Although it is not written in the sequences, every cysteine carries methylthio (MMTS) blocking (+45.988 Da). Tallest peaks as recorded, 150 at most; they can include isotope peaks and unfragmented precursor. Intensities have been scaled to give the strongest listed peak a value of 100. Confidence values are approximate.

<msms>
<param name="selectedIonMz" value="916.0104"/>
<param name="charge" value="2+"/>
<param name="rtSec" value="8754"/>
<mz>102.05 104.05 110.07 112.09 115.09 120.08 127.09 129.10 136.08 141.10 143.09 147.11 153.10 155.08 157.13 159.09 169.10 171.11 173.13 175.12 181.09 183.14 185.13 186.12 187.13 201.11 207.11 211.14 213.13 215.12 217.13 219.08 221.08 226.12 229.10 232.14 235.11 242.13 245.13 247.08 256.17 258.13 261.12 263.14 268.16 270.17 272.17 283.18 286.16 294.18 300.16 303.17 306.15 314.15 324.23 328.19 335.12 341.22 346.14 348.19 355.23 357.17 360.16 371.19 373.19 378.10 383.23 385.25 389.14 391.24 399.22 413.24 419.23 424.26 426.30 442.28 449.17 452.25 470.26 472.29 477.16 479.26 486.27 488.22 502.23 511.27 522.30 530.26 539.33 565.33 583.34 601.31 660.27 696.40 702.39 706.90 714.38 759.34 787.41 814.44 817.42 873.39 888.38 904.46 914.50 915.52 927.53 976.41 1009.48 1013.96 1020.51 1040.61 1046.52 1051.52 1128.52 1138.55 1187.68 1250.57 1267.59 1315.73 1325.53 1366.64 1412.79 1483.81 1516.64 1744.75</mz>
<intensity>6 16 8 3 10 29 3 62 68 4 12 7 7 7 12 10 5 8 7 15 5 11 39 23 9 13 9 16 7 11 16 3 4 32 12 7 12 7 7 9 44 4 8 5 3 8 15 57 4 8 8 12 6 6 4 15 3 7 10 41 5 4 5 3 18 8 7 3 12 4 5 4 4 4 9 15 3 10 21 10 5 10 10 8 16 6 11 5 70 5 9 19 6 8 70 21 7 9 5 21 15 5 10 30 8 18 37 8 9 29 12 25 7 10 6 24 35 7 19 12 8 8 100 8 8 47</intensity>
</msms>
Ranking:
1. IAYAPQFILNVESLPR [99%]
Mods: none | Protein: Collagen alpha-3(VI) chain (COL6A3, P15989) | Position in protein: 991-1006 | Precursor neutral mass: 1830.006 Da
What each peak is: [(102.05, "imm. E"), (112.09, "imm. R-NH3"), (120.08, "imm. F"), (136.08, "imm. Y"), (157.13, "a2"), (175.12, "y1"), (185.13, "b2"), (272.17, "y2"), (306.15, "internal AYA"), (341.22, "internal ILN"), (348.19, "b3"), (373.19, "internal PQF"), (385.25, "y3"), (419.23, "b4"), (472.29, "y4"), (486.27, "internal PQFI"), (706.90, "y12²⁺"), (814.44, "y7"), (927.53, "y8"), (1040.61, "y9"), (1187.68, "y10"), (1315.73, "y11"), (1412.79, "y12"), (1483.81, "y13")]

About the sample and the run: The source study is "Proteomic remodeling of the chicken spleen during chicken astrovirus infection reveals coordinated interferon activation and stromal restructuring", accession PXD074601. The sample derives from Gallus gallus. Sample details: strain: specific-pathogen-free White Leghorn; material: spleen; time: 4 days post-infection. The peptides come from proteins digested with trypsin. The mass spectrometer used for acquisition was Q Exactive.